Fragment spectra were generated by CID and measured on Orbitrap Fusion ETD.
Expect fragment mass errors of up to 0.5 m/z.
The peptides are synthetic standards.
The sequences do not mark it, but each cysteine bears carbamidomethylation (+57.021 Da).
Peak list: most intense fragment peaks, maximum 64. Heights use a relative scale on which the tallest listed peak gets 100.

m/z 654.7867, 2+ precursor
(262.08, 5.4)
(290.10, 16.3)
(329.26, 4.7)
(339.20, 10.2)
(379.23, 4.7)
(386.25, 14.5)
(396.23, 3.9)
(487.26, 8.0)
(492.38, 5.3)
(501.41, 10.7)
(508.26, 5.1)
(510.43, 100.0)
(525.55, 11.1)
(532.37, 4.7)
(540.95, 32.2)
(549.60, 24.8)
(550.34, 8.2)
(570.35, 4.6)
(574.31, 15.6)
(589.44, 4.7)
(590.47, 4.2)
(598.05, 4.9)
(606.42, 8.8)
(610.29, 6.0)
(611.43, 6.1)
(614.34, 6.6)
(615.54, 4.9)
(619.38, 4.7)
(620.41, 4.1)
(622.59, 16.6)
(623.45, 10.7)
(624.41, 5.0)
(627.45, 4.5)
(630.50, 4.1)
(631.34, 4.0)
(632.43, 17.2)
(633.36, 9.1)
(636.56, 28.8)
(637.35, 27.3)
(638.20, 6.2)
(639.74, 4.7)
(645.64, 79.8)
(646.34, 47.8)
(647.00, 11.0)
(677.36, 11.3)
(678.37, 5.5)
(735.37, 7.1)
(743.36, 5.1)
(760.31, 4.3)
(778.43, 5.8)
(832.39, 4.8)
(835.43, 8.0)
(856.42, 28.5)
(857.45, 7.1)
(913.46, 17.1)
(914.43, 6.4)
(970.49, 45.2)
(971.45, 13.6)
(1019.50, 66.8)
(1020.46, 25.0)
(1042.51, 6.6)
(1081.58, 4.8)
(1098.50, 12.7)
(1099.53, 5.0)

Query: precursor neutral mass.
Computed: 1307.559 Da. Method: (m/z − 1.00728) × 2.

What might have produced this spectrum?
CEPSGTGAGIM(+15.99)GR, 0.99

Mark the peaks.
a2+ 262.08, b2+ 290.10, y7++ 339.20, y3+ 379.23, y4+ 492.38, y11-H2O++ 501.41, y11++ 510.43, b6-H2O+ 614.34, precursor-H2O++ 645.64, y7+ 677.36, y7+ M+1 678.37, b8+ 760.31, y8+ 778.43, y9+ 835.43, y11+ 1019.50, y11+ M+1 1020.46

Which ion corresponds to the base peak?
The ion at m/z 510.43 is y11++, corresponding to the last 11 residues (PSGTGAGIMGR), charge 2+.

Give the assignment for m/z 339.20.
m/z 339.20 = y7++; the last 7 residues (GAGIMGR), charge 2+.

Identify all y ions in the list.
y3, y4, y7, y8, y9 and y11.